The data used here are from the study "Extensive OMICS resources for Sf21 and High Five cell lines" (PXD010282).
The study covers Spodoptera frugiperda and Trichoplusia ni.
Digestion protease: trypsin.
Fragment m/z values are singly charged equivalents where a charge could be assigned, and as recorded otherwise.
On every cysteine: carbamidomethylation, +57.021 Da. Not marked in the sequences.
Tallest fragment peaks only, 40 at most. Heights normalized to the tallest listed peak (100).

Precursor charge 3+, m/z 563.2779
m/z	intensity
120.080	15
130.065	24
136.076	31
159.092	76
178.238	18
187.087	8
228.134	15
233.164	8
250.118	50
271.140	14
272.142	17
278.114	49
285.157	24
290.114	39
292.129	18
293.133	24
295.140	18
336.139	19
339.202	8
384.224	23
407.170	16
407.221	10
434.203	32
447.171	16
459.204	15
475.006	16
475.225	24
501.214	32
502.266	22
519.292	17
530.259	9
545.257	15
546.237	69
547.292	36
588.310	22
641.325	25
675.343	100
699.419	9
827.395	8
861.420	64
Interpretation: DSKPNVWWSLNGER
Assignment confidence: 90%
Mods: none; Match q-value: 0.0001; Taxon: Trichoplusia ni; Observed mass: 1686.812 Da; Residues whose order the peaks leave open: D1-V6, N11-R14
Peaks accounted for:
| m/z | ion |
|---|---|
| 675.343 | y6 |
| 159.092 | imm. W |
| 861.420 | y7 |
| 641.325 | b6 |
| 285.157 | internal LNG |
| 475.225 | y4 |
| 588.310 | y5 |